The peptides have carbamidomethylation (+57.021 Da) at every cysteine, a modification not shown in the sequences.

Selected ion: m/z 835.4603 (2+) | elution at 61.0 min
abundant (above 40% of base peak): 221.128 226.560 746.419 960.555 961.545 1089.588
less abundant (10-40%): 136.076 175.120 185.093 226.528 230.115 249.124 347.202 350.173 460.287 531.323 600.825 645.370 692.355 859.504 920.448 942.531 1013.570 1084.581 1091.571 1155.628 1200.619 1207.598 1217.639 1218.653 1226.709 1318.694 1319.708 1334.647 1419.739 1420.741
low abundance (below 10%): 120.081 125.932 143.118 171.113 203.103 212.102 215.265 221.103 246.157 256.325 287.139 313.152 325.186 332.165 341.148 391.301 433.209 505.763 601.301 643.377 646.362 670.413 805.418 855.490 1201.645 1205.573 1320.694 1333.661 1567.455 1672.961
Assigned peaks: 143.118 a2 | 171.113 b2 | 670.413 y6 | 855.490 y8 | 942.531 y9 | 1013.570 y10 | 1084.581 y11 | 1155.628 y12
Ranked matches: {"GLTTAAAAASANPLLAEK": "90%"}
PTMs: none
Molecular formula: C72H124N20O25
Precursor neutral mass: 1668.906 Da
Stretches of unproven order: G1-L2, T3-A6, A11-N12, P13-K18
Likely also present: TFTTQETITNAITAR (2+, m/z 834.43): 175.120 y1 | 246.157 y2 | 249.124 b2 | 347.202 y3 | 350.173 b3 | 460.287 y4 | 531.323 y5 | 645.370 y6 | 746.419 y7 | 859.504 y8 | 1089.588 y10 | 1217.639 y11 | 1318.694 y12 | 1419.739 y13

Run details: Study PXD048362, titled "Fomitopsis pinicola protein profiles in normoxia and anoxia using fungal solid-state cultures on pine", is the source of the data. Sample origin: Fomitopsis pinicola. Proteolysis: trypsin. MS/MS acquired on Orbitrap Exploris 480.